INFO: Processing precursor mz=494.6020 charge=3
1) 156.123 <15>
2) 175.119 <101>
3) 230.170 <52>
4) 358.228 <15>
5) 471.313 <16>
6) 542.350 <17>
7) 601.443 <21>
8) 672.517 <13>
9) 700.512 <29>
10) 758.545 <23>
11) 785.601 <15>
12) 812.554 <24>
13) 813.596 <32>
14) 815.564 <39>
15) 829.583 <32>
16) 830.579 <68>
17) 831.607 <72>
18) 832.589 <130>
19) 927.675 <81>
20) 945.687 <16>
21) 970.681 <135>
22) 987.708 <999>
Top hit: (+229.16)-QLALEEQHER (90%)
Theoretical neutral mass: 1480.7837 Da | Mass error: +0.3 ppm | Explained intensity: 10% | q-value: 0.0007 | Protein: Isoform 5 of Probable E3 ubiquitin-protein ligase HECTD4 (HECTD4, Q9Y4D8-5) | Position in protein: 106-115 | Protein's organism: Homo sapiens | Precursor neutral mass: 1480.784 Da | Residues the ladder does not order: L4-E9
Matched peaks:
175.119 y1
358.228 b1
471.313 b2
542.350 b3
230.170 intact tag

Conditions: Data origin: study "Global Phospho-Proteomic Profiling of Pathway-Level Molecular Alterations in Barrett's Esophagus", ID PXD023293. Sample organism: Homo sapiens. Sample details: material: esophageal biopsy; multiplexed: Barrett's esophagus, paired adjacent normal and non-Barrett's control biopsies. Proteins were subjected to digestion with trypsin. Data acquired on Q Exactive HF-X. The peak lists were processed by MaxQuant, which moves fragments of known charge to their 1+ m/z.